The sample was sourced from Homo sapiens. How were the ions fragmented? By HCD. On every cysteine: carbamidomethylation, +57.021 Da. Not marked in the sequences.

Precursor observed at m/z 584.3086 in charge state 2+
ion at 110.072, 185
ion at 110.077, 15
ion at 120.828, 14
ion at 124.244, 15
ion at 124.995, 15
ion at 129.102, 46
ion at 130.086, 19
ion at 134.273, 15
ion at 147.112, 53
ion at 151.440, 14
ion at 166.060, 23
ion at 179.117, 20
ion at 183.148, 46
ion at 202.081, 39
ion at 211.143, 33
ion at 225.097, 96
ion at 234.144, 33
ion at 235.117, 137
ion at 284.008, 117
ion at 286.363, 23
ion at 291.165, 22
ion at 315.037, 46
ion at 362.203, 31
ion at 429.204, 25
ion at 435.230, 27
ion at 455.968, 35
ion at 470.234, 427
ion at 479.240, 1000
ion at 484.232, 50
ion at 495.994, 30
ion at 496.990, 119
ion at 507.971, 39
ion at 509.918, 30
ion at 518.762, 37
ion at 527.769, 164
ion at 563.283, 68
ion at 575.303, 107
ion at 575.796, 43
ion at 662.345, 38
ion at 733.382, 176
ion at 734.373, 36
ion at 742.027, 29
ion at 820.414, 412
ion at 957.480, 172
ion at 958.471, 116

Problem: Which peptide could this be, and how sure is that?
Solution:
1) LPHSAVSNAGSK	very high

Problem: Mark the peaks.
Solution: 147.112 = y1+ +K | 234.144 = y2+ +S | 291.165 = y3+ +G | 362.203 = y4+ +A | 563.283 = y6+ +SN | 662.345 = y7+ +V | 733.382 = y8+ +A | 820.414 = y9+ +S | 957.480 = y10+ +H | 479.240 = y10++ | 527.769 = y11++ +P | 211.143 = b2+ +LP | 435.230 = b4+ +HS | 129.102 = y1-H2O+ | 130.086 = y1-NH3+ | 470.234 = y10-H2O++ | 518.762 = y11-H2O++ | 183.148 = a2+ | 575.303 = p-H2O++ | 575.796 = p-NH3++ | 202.081 = SN internal | 225.097 = HS internal | 235.117 = PH internal | 110.072 = imm H

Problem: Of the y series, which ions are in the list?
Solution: y1, y2, y3, y4, y6, y7, y8, y9, y10 and y11.